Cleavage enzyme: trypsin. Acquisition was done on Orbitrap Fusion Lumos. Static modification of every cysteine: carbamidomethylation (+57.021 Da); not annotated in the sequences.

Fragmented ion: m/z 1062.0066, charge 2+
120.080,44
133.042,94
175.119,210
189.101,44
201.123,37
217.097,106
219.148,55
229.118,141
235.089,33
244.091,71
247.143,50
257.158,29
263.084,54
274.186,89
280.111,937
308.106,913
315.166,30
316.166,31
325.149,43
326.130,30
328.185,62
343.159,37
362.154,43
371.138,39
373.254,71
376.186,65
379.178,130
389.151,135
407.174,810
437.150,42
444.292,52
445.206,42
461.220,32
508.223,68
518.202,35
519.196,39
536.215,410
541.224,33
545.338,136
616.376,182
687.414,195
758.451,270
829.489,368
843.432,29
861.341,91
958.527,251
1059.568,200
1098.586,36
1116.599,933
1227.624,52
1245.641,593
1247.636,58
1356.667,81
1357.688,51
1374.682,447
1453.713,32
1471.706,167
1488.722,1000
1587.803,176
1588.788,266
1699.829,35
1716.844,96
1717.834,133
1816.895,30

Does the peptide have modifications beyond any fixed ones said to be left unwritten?
No, none to report.

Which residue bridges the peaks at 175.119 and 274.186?
The separation is 99.067, consistent with valine (V) at residue mass 99.068.

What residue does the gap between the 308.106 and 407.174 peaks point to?
For a gap of 99.068, the match is valine (V), with residue mass 99.068.

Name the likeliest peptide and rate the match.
{"CFVEVNEEGTEAAAATAVVR": "secure"}

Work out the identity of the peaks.
120.080 is immonium F, 133.042 is a(1), 175.119 is y(1), 201.123 is VE-CO internal, 219.148 is FV-CO internal, 229.118 is VE internal, 244.091 is NE internal, 247.143 is FV internal, 257.158 is y(2)-NH3, 274.186 is y(2), 280.111 is a(2), 308.106 is b(2), 315.166 is AAAT internal, 325.149 is EVN-H2O internal, 328.185 is VEV internal, 343.159 is EVN internal, 373.254 is y(3), 376.186 is FVE internal, 379.178 is a(3), 407.174 is b(3), 444.292 is y(4), 508.223 is a(4), 518.202 is b(4)-H2O, 536.215 is b(4), 545.338 is y(5), 616.376 is y(6), 687.414 is y(7), 758.451 is y(8), 829.489 is y(9), 861.341 is b(7)-NH3, 958.527 is y(10), 1059.568 is y(11), 1098.586 is y(12)-H2O, 1116.599 is y(12), 1227.624 is y(13)-H2O, 1245.641 is y(13), 1356.667 is y(14)-H2O, 1374.682 is y(14), 1471.706 is y(15)-NH3, 1488.722 is y(15), 1587.803 is y(16), 1716.844 is y(17), 1717.834 is y(17) isotope

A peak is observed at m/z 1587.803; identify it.
The peak at m/z 1587.803 comes from y(16), that is, the last 16 residues (VNEEGTEAAAATAVVR), charge 1+.

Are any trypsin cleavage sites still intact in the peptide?
Count: 0.

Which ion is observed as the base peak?
m/z 1488.722 is assigned as y(15), that is, the last 15 residues (NEEGTEAAAATAVVR), charge 1+.

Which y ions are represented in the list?
y1, y2, y3, y4, y5, y6, y7, y8, y9, y10, y11, y12, y13, y14, y15, y16 and y17.